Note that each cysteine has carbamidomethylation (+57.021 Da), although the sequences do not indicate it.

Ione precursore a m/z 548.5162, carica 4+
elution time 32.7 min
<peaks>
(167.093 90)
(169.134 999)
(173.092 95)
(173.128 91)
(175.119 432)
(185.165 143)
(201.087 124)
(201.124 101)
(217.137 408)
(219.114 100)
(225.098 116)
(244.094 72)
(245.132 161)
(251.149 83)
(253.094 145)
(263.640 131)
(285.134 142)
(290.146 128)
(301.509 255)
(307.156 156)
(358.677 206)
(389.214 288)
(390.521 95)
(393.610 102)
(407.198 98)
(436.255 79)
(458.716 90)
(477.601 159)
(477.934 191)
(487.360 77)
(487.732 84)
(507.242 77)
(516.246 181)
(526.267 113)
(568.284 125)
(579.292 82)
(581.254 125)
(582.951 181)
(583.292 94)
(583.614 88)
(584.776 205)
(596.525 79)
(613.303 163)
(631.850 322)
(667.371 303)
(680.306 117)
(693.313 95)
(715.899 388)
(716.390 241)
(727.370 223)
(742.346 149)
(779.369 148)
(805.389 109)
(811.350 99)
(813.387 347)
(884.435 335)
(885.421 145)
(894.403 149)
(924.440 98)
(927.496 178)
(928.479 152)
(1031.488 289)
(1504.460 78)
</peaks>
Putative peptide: LMAEHDQVVHFAAESHVDR (secure, 99%)
PTMs: none
Elemental formula: C94H143N29O30S
Calculated mass: 2190.0276 Da
Intensity explained: 38%
Backbone bonds with an ion: 15 of 18
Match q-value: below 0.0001
Source protein: dTDP-glucose 4,6-dehydratase (rfbB, A0ABY6I541)
Taxon: Streptomyces peucetius
Observed mass: 2190.036 Da
Labelled peaks: 175.119 y1 | 290.146 y2 | 389.214 y3 | 526.267 y4 | 263.640 y4++ | 613.303 y5 | 307.156 y5++ | 742.346 y6 | 813.387 y7 | 407.198 y7++ | 884.435 y8 | 1031.488 y9 | 516.246 y9++ | 584.776 y10++ | 805.389 y14++ | 582.951 y15+++ | 693.313 y18+++ | 245.132 b2 | 924.440 b8 | 507.242 y9-H2O++ | 217.137 a2

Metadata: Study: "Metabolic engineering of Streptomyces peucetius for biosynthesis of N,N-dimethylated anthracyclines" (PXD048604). The sample was prepared from Streptomyces peucetius subsp. caesius. Proteins were digested with trypsin. Mass spectrometer Q Exactive HF, fragmentation HCD.